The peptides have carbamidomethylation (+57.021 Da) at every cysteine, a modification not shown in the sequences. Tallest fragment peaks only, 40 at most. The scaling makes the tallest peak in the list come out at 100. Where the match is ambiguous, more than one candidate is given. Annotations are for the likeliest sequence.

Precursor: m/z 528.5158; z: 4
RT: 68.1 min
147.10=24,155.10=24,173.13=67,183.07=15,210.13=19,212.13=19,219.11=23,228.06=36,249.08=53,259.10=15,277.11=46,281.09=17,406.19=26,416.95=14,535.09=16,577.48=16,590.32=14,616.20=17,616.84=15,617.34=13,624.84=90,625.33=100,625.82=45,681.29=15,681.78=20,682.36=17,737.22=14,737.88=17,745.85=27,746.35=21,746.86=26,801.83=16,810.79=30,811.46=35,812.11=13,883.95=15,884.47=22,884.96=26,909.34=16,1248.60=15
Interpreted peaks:
| m/z | ion |
|---|---|
| 147.10 | y1+ |
| 173.13 | b4++ |
| 228.06 | b3-H2O+ |
| 277.11 | y4++ |
| 416.95 | y10+++ |
| 624.84 | y10++ |
| 681.78 | y11++ |
| 745.85 | y12++ |
| 810.79 | y13++ |
| 883.95 | y14++ |
| 909.34 | y7+ |
| 1248.60 | y10+ |
Hits:
1. GSTVFEELPNKAERDQYK 0.99
Elemental formula: C92H143N25O32; Calculated mass: 2110.0331 Da; Share of listed intensity explained: 38%; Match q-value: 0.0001; Protein's organism: Mus musculus; Measured neutral mass: 2110.034 Da

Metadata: Sample organism: Mus musculus. Cleaved with trypsin. Fragment masses are of low resolution, good to about 0.5 m/z.